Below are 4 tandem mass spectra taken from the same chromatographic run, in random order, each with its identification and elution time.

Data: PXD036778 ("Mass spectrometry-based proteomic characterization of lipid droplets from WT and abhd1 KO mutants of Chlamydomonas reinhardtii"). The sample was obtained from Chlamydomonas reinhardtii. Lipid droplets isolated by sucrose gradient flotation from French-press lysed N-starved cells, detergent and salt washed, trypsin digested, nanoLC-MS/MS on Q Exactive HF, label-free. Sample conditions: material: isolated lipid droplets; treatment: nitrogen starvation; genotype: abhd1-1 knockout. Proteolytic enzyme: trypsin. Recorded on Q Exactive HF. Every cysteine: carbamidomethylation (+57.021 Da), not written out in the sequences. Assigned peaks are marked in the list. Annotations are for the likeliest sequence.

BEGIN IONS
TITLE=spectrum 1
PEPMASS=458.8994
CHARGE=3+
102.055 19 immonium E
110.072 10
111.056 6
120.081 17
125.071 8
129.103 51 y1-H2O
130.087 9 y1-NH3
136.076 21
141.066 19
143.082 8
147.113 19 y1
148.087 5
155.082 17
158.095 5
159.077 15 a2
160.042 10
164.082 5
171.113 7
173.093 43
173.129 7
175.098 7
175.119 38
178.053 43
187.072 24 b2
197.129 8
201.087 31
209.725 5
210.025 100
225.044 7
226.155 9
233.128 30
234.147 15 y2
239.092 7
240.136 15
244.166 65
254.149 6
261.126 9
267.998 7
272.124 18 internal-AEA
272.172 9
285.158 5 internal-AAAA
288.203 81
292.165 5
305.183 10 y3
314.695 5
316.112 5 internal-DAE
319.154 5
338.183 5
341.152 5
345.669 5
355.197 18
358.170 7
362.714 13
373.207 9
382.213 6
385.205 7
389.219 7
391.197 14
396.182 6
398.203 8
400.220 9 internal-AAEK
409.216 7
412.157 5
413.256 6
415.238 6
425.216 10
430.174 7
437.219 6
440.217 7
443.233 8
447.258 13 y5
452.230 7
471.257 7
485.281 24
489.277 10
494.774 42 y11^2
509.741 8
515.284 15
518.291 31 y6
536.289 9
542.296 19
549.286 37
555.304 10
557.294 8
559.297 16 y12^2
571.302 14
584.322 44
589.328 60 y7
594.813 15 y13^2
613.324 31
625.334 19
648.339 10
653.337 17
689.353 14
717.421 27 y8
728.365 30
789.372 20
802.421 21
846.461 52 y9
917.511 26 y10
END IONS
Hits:
1. ADAEAAEKAAAAASK: 0.99
tR = 31.2 min

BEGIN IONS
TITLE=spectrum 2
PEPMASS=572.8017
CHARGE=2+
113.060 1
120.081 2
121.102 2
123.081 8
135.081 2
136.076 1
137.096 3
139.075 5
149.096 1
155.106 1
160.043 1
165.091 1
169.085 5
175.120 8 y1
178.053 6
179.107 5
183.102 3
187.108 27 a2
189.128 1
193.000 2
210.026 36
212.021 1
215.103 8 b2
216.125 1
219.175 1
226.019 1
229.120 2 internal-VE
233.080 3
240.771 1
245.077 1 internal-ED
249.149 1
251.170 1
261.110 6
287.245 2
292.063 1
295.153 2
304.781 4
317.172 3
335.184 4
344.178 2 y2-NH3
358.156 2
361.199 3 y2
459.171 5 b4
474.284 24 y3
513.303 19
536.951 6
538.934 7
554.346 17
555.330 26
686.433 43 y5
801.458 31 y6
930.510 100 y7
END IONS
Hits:
1. DVEDLVLWR: 0.99
tR = 124.7 min

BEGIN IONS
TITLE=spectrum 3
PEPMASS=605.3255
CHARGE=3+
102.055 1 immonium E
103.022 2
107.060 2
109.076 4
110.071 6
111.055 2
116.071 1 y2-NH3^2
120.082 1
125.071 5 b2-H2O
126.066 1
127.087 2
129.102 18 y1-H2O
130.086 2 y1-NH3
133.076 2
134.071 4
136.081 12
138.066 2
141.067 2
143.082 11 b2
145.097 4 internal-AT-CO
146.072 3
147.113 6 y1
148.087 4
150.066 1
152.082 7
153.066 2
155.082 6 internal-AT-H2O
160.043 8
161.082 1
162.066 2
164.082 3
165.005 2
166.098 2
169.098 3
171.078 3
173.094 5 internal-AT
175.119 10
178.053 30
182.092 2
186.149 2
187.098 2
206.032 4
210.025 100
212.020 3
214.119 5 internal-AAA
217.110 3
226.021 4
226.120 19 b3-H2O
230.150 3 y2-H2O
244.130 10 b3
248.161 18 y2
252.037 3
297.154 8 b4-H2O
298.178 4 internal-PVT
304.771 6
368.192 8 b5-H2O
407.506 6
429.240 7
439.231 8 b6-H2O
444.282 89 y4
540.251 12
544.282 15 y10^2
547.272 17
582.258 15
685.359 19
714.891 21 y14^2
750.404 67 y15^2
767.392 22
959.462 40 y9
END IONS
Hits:
1. AATAAAAAKKEAEADPVTK: 0.99
tR = 27.0 min

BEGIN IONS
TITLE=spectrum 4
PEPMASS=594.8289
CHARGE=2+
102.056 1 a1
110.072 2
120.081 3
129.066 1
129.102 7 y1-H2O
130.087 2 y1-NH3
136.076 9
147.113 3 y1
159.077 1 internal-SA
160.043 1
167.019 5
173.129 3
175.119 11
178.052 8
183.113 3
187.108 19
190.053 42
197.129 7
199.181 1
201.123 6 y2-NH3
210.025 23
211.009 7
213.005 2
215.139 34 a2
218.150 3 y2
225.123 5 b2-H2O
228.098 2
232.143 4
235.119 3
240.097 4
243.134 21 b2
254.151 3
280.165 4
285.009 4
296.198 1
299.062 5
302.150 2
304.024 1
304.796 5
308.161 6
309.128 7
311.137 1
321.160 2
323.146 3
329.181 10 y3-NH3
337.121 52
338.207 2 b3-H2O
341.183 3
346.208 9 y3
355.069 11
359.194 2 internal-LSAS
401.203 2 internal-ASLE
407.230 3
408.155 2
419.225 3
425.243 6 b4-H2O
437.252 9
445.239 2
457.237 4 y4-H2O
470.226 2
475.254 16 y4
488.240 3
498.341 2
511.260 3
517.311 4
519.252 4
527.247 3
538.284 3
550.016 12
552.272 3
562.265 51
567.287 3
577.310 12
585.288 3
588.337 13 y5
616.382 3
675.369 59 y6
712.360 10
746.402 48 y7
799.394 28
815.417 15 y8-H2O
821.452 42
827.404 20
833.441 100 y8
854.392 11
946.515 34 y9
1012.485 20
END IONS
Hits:
1. ELLSASLEQAK: 0.99
tR = 61.8 min